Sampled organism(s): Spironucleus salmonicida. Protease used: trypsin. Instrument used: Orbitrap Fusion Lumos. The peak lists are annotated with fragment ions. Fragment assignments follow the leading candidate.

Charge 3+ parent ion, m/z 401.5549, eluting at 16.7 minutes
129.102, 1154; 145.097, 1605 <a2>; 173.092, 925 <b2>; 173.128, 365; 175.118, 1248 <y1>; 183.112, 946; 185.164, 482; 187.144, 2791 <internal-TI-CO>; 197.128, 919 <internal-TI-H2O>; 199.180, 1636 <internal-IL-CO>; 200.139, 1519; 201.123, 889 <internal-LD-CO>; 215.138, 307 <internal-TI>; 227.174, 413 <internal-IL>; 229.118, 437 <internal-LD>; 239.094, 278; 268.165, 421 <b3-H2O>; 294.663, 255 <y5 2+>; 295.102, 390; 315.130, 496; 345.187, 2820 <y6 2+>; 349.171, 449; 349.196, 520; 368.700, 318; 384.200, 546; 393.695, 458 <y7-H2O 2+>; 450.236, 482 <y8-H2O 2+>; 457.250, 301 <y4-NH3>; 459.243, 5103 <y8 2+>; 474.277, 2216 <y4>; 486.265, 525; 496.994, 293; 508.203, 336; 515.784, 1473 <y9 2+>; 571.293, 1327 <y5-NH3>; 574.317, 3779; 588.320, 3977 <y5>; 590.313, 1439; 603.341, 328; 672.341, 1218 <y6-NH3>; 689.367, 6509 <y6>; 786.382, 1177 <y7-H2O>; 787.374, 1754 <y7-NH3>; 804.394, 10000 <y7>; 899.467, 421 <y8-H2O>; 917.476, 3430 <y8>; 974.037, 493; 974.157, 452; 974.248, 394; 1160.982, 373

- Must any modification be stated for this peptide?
  None to report.

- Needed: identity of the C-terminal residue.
  The residue is arginine (R).

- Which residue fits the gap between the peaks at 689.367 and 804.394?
  The gap equals 115.027 and corresponds to aspartate (D), which has a residue mass of 115.027.

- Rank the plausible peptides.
  ATILDTNGNKR (prob. 99%)

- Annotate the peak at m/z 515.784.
  m/z 515.784 is labelled y9 2+, which refers to the last 9 residues (ILDTNGNKR), charge 2+.

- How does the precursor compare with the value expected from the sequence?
  The calculated m/z comes out at 401.5544, for an error of +1.1 ppm.

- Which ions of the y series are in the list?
  y1, y4, y5, y6, y7, y8 and y9.

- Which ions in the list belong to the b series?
  b2.